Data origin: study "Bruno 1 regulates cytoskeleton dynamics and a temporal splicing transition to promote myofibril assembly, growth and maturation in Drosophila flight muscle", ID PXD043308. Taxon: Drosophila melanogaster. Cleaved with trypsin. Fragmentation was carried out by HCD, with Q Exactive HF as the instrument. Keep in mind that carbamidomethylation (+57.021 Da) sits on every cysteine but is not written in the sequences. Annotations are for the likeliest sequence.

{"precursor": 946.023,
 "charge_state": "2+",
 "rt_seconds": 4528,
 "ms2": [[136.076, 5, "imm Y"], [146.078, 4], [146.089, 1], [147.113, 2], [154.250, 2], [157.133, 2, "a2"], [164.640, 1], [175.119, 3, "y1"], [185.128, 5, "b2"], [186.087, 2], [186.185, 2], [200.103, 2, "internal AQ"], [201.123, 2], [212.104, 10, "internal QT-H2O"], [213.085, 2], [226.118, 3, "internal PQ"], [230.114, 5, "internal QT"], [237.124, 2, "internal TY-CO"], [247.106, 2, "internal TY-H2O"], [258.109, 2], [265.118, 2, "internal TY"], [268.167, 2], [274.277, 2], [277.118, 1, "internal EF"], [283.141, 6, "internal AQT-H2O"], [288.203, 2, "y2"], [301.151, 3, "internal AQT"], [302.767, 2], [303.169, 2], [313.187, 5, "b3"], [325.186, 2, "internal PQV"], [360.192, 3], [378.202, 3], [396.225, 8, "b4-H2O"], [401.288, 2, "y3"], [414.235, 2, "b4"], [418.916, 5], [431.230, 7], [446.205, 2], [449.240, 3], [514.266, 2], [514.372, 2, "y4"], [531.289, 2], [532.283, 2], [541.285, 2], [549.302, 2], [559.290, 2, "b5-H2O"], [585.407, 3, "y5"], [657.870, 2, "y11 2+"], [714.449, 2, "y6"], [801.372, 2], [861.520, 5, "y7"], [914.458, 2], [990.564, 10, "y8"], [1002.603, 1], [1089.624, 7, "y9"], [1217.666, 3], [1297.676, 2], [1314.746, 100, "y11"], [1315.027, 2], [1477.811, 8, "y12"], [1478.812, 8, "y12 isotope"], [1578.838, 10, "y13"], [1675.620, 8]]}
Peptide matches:
1) LAQTYPQVEFEALLIR (0.99)
Mods: none
Formula: C88H139N21O25
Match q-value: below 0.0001
From protein: Signal recognition particle subunit SRP72 (Srp72, Q5BHY9)
Location: 323-338
Species: Drosophila melanogaster